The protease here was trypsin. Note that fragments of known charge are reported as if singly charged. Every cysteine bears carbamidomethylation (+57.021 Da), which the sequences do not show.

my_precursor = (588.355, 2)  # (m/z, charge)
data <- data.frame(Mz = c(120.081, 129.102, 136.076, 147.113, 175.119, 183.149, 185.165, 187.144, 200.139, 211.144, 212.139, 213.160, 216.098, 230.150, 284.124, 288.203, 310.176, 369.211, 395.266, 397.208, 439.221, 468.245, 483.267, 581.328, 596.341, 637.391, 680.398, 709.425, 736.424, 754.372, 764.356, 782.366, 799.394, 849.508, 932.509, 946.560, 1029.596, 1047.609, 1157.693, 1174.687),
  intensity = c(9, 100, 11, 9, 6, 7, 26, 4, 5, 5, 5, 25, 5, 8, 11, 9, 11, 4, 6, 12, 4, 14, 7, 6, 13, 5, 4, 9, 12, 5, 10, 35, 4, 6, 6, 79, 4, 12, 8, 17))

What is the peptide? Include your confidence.
KTPLALIEYK - 0.99

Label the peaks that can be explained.
129.10 [y1-H2O] | 946.56 [y8] | 736.42 [y6] | 1047.61 [y9] | 136.08 [imm. Y] | 310.18 [y2] | 147.11 [y1] | 230.15 [b2] | 849.51 [y7] | 395.27 [internal PLAL] | 637.39 [internal PLALIE] | 212.14 [b2-H2O] | 1029.60 [b9] | 439.22 [y3]

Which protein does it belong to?
Nuclear pore complex protein Nup96 homolog isoform X1 (LOC104224181, A0A1U7WHF4, Nicotiana sylvestris), residues 298 to 307 (shared; other genes: 2).